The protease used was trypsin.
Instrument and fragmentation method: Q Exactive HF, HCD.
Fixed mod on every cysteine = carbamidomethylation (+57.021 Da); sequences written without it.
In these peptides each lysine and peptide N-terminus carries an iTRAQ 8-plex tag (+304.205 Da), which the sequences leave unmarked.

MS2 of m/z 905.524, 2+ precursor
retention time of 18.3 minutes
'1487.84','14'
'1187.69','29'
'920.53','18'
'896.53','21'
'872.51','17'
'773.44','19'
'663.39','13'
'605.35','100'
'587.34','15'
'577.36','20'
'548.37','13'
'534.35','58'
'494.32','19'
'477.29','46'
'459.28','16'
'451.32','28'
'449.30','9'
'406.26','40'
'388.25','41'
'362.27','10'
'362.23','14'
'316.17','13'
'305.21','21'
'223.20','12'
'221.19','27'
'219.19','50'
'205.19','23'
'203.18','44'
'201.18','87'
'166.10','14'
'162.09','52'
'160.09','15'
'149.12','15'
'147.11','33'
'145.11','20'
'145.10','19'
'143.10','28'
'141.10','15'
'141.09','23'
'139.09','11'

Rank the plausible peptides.
- TAQPAVGSIETK (99%)

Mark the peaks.
y1 (451.32); b1 (406.26); b2 (477.29); b3 (605.35); b5 (773.44); b6 (872.51); y2-18 (534.35); y3-18 (663.39); y6-18 (920.53); y9-18 (1187.69); b2-18 (459.28); b3-18 (587.34); a2 (449.30); a3 (577.36); prec-18^2 (896.53); intact tag (305.21)